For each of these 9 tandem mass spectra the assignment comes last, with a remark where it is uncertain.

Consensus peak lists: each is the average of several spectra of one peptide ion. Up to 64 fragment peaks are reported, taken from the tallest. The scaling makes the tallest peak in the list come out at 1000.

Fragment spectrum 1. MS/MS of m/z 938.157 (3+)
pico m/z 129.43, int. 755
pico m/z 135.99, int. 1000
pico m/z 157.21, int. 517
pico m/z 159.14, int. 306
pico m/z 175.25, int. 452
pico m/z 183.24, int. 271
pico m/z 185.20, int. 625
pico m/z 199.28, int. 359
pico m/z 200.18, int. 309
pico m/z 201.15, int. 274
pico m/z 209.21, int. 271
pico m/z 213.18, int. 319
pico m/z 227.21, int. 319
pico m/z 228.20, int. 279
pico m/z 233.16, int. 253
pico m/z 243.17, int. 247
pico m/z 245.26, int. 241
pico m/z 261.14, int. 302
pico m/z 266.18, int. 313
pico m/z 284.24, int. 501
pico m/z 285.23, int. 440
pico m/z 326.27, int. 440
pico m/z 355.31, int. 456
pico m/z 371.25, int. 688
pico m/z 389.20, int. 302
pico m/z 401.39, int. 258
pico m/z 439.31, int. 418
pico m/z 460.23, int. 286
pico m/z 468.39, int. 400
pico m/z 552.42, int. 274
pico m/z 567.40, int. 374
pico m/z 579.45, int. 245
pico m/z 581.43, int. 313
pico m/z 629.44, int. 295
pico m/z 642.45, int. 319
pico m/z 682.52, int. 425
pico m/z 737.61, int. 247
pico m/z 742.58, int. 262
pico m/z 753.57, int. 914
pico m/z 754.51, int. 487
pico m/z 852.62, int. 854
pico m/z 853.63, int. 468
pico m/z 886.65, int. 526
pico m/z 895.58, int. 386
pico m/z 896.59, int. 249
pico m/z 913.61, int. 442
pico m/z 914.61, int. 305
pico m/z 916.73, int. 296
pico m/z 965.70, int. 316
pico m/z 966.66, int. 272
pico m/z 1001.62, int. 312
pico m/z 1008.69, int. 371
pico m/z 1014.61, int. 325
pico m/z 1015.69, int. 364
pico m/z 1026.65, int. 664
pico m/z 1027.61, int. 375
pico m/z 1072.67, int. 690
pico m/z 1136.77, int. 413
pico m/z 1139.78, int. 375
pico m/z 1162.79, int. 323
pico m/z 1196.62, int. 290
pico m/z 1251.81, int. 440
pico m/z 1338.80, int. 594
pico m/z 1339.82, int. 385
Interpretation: EMQAKPDLIIGN[+0.9840]YSDGNLVATLLAHK
Confidence: fairly high, 85%
Other possibilities: EMQAKPDLIIGNYSDGN[+0.9840]LVATLLAHK, very low, 10%
These differ only in where the modification sits.
Calculated mass: 2811.4477 Da
Cleavages seen: 18 of 25
What each peak is for the leading candidate: 233.16 a2; 243.17 b2-H2O; 261.14 b2; 284.24 y2; 355.31 y3; 371.25 b3-H2O; 389.20 b3; 460.23 b4; 468.39 y4; 581.43 y5; 682.52 y6; 742.58 y14-H2O²⁺ or y21³⁺; 753.57 y7; 754.51 y7 13C; 852.62 y8; 853.63 y8 13C; 895.58 y25³⁺ or b8-H2O; 913.61 b8; 914.61 b8 13C; 965.70 y9; 1026.65 b9; 1027.61 b9 13C; 1136.77 y11; 1139.78 b10; 1196.62 b11; 1251.81 y12; 1338.80 y13; 1339.82 y13 13C

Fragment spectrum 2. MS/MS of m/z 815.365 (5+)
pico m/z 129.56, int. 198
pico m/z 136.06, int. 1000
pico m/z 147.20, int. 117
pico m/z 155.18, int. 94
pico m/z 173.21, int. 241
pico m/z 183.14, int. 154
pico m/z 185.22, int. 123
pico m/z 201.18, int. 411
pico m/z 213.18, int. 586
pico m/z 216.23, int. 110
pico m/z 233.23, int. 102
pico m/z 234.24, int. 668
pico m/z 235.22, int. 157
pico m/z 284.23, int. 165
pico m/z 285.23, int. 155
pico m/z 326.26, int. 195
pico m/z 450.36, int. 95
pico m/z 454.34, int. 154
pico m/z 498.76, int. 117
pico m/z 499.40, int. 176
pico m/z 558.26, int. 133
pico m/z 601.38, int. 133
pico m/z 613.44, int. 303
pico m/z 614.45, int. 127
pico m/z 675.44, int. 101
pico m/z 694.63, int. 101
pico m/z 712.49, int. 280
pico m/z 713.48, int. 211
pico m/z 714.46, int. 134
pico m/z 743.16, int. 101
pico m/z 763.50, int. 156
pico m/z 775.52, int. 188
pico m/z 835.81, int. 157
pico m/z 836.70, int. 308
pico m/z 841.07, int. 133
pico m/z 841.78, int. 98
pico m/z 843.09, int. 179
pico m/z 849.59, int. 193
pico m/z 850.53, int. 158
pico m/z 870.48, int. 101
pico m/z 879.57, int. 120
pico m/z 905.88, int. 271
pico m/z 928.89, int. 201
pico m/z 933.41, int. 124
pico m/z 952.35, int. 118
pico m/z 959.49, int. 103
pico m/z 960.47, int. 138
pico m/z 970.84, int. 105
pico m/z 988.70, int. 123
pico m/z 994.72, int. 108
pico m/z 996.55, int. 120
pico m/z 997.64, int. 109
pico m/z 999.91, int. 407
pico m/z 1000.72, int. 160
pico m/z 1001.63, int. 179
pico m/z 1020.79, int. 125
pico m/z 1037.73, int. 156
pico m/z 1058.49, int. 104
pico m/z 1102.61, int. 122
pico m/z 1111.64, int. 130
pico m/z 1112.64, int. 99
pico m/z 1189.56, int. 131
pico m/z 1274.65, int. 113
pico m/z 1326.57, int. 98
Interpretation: EAYPDIQM[+15.9949]ISNC[+57.0215]DGSSRPLDHPADLYDFHVYTDSK
Confidence: fairly high, 90%
Other possibilities: -
Calculated mass: 4071.7891 Da
Cleavages seen: 12 of 34
What each peak is: 136.06 Imm-Y; 147.20 y1; 173.21 a2; 201.18 b2; 216.23 y2-H2O; 234.24 y2; 450.36 y4; 558.26 b5-H2O; 613.44 y5; 614.45 y5 13C; 694.63 y11²⁺; 712.49 y6; 849.59 y7; 970.84 y25³⁺ or b17²⁺; 996.55 y8; 999.91 y26³⁺; 1111.64 y9; 1112.64 y9 13C; 1274.65 y10

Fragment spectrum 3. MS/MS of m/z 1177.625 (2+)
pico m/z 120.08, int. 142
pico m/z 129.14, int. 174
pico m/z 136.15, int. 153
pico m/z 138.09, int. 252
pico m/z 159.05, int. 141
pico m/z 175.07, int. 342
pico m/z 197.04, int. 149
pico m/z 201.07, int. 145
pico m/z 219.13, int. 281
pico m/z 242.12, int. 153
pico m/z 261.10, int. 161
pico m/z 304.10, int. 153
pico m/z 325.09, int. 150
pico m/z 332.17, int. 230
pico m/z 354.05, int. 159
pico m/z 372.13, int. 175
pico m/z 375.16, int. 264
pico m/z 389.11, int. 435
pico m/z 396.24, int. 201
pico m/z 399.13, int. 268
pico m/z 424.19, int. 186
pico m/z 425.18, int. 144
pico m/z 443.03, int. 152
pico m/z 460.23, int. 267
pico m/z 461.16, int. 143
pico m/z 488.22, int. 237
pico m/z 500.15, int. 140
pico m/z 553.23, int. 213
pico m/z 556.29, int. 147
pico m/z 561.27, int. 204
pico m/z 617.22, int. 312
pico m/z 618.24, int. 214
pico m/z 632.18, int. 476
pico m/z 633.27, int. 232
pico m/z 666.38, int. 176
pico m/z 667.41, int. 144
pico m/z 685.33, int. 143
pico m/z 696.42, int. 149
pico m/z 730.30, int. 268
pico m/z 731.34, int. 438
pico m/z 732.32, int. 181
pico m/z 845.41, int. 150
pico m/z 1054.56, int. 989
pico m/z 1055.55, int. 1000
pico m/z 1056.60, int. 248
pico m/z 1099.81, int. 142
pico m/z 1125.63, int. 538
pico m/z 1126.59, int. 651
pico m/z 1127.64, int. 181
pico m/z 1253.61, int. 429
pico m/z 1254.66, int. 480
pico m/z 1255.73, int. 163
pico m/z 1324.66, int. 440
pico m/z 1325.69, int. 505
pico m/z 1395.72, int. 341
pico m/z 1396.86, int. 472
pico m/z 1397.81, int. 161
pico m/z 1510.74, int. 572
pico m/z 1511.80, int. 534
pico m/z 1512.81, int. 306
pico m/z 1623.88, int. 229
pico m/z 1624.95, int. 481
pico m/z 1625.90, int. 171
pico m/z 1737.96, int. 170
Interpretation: AM[+15.9949]LGVEIIDAAQ[+0.9840]APLLVAWAER
Confidence: high, 99%
Other possibilities: -
Calculated mass: 2353.2352 Da
Cleavages seen: 18 of 21
What each peak is: 159.05 Imm-W; 175.07 y1; 201.07 b2-H2O; 219.13 b2; 304.10 y2 or a3; 332.17 b3; 372.13 b4-NH3; 375.16 y3; 389.11 b4; 460.23 a5; 488.22 b5; 561.27 y4; 617.22 b6; 632.18 y5; 633.27 y5 13C; 730.30 b7; 731.34 y6; 732.32 y6 13C; 1054.56 y9; 1125.63 y10; 1254.66 y11; 1255.73 y11 13C; 1325.69 y12; 1396.86 y13; 1397.81 y13 13C; 1510.74 b15; 1511.80 y14; 1512.81 y14 13C; 1623.88 b16; 1624.95 y15; 1625.90 y15 13C; 1737.96 y16

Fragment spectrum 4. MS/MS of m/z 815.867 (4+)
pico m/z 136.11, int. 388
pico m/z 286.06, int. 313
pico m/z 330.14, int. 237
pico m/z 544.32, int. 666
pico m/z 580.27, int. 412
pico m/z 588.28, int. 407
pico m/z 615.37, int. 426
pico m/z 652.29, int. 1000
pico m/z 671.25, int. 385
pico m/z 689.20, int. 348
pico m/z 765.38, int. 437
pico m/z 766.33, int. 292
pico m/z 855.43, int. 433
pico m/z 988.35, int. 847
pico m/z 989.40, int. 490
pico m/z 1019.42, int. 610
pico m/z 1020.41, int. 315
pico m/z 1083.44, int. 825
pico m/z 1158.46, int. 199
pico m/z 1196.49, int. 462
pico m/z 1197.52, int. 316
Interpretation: EVEDSELADVAAVSAGN[+0.9840]NYEIGNM[+15.9949]IAEAM[+15.9949]SK
Confidence: very low, 30%
Other possibilities: EVEDSELADVAAVSAGNN[+0.9840]YEIGNM[+15.9949]IAEAM[+15.9949]SK, very low, 30%
These differ only in where the modification sits.
What each peak is for the leading candidate: 136.11 Imm-Y; 330.14 a3; 544.32 b10²⁺; 615.37 b12²⁺; 652.29 y6; 671.25 b6-H2O; 689.20 b6; 765.38 y7; 988.35 b9; 989.40 b9 13C; 1083.44 y10; 1158.46 b11; 1196.49 y11; 1197.52 y11 13C

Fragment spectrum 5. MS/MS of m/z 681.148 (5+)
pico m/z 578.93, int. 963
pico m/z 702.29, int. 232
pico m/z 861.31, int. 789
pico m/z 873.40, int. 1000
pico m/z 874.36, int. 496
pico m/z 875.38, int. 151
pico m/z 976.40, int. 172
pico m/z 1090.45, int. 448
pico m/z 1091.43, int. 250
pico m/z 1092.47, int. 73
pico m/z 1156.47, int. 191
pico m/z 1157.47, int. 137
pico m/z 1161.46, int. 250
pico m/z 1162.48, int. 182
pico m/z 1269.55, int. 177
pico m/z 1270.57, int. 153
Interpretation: ASEHAEHVPVVIPIAAEHEDLNAVGNEDALVR
Confidence: low, 60%
Other possibilities: -
What each peak is: 578.93 b11²⁺; 702.29 y6; 861.31 b8; 873.40 y8; 874.36 y8 13C; 1156.47 b11; 1157.47 y11; 1269.55 b12; 1270.57 y12

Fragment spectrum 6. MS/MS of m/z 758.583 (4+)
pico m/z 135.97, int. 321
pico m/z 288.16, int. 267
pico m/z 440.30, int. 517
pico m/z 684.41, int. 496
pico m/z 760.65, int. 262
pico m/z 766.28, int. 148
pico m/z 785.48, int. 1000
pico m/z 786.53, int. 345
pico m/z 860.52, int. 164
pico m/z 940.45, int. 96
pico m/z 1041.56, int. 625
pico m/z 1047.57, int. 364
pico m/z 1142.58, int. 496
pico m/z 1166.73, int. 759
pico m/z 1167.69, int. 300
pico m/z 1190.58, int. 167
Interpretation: EGTIEAVGC[+57.0215]DNDHLSYQTGAQTEDQHR
Confidence: fairly high, 90%
Other possibilities: -
Calculated mass: 3030.3010 Da
Cleavages seen: 8 of 26
What each peak is: 135.97 Imm-Y; 288.16 b3; 440.30 y3; 684.41 y5; 760.65 y13²⁺; 785.48 y6; 786.53 y6 13C; 1041.56 y9; 1142.58 y10; 1166.73 y20²⁺

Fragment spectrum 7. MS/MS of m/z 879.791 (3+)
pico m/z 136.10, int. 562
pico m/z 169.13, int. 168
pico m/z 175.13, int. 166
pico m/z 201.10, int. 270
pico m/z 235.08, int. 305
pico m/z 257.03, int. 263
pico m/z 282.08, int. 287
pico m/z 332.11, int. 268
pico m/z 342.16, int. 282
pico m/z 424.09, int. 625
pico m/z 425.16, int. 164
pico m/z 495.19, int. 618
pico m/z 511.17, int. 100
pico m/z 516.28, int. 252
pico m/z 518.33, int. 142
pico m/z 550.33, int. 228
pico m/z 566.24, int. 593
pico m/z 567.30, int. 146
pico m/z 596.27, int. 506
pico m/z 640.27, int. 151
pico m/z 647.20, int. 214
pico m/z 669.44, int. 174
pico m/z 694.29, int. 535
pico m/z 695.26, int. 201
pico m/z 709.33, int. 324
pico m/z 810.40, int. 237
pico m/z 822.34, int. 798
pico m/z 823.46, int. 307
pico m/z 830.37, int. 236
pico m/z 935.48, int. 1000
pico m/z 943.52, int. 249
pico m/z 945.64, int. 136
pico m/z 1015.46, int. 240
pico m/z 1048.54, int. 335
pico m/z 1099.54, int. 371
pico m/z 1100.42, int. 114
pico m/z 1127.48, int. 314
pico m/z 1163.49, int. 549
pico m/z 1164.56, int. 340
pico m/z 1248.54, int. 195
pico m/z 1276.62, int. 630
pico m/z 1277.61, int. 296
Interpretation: AYPLADAQLTM[+15.9949]GILDIIQQAANYK
Confidence: high, 99%
Other possibilities: -
Calculated mass: 2636.3520 Da
Cleavages seen: 16 of 23
What each peak is: 136.10 Imm-Y; 235.08 b2; 332.11 b3; 424.09 y3; 425.16 y3 13C; 495.19 y4; 516.28 b5; 566.24 y5; 567.30 y5 13C; 596.27 b11²⁺; 694.29 y6; 822.34 y7; 823.46 y7 13C; 830.37 b8; 935.48 y8; 943.52 b9; 1048.54 y9; 1163.49 y10; 1248.54 b12; 1276.62 y11; 1277.61 y11 13C

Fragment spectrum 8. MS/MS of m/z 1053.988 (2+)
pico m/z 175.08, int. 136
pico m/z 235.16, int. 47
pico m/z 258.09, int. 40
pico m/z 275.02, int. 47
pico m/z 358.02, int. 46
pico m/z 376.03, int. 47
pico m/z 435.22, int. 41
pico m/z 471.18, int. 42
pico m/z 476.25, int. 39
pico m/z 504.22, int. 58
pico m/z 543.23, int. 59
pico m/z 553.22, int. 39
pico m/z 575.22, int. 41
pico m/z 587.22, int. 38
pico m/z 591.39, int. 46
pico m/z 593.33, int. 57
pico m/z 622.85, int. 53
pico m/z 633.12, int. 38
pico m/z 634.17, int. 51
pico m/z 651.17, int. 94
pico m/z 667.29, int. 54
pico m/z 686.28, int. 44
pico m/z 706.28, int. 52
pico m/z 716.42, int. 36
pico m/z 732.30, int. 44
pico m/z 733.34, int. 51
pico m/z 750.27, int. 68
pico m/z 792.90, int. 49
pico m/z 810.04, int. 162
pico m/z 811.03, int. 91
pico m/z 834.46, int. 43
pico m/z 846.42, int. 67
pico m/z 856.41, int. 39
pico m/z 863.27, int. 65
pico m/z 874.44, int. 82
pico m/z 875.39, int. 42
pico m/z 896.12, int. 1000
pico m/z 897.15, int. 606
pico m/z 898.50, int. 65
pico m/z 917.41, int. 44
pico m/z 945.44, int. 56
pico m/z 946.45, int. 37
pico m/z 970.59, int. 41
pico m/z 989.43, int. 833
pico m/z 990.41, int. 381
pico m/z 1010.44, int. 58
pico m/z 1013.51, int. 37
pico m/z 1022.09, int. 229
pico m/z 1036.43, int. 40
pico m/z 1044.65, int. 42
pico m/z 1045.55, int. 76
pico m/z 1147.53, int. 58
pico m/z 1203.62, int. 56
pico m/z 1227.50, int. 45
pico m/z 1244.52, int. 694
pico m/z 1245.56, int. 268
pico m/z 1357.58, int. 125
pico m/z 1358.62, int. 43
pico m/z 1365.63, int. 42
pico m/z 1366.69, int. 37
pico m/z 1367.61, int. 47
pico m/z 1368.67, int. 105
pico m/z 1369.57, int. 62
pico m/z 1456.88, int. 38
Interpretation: C[+57.0215]NTQM[+15.9949]VIPHLTENYGASR
Confidence: high, 99%
Other possibilities: -
Calculated mass: 2105.9623 Da
Cleavages seen: 11 of 17
What each peak is: 175.08 y1; 258.09 b2-NH3; 275.02 b2; 358.02 b3-H2O; 376.03 b3; 476.25 a4; 504.22 b4; 553.22 y5; 622.85 y11²⁺; 633.12 b5-H2O; 634.17 b5-NH3; 651.17 b5; 667.29 y6; 732.30 b6-H2O; 733.34 b6-NH3; 750.27 b6; 846.42 b7-NH3; 863.27 b7; 1010.44 y9; 1147.53 y10; 1227.50 y11-NH3; 1244.52 y11; 1245.56 y11 13C; 1357.58 y12; 1358.62 y12 13C

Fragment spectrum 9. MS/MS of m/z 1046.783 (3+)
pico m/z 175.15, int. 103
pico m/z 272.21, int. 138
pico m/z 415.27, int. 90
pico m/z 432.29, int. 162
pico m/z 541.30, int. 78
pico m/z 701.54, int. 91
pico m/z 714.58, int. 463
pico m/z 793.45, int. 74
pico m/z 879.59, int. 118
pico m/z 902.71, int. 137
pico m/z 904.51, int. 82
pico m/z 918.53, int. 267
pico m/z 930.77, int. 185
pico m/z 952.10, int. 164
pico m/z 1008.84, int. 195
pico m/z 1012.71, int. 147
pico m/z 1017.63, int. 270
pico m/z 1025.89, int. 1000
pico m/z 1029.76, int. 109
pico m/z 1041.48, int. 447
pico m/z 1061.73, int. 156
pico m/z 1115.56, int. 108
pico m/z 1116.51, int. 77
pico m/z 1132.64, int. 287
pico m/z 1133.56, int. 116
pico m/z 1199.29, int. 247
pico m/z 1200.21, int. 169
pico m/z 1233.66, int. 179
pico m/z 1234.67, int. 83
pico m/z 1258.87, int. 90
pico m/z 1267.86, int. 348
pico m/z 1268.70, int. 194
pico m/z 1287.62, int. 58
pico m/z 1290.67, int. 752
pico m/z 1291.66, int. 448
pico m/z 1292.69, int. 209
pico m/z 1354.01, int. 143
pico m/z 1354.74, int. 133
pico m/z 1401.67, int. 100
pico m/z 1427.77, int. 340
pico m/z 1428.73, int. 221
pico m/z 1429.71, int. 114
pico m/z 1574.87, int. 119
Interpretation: DGLM[+15.9949]ATHDEETANYFHGTDVNC[+57.0215]VLC[+57.0215]PR
Confidence: high, 99%
Other possibilities: -
Calculated mass: 3137.3277 Da
Cleavages seen: 17 of 26
What each peak is: 175.15 y1; 272.21 y2; 415.27 b4-H2O or y3-NH3; 432.29 y3; 701.54 b13²⁺; 714.58 y12²⁺; 918.53 y7; 952.10 y24³⁺; 1008.84 y26³⁺; 1012.71 y17²⁺; 1017.63 y8; 1061.73 b19²⁺; 1115.56 b10; 1116.51 b10 13C; 1132.64 y9; 1133.56 y9 13C; 1199.29 y20²⁺; 1233.66 y10; 1234.67 y10 13C; 1258.87 y21-H2O²⁺; 1267.86 y21²⁺; 1287.62 b12; 1290.67 y11; 1291.66 y11 13C; 1354.01 y23²⁺ or b24²⁺; 1401.67 b13; 1427.77 y12; 1428.73 y12 13C; 1574.87 y13

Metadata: The sample analysed here came from Zea mays. Fragmented using HCD. Fragment masses are of low resolution, good to about 0.5 m/z.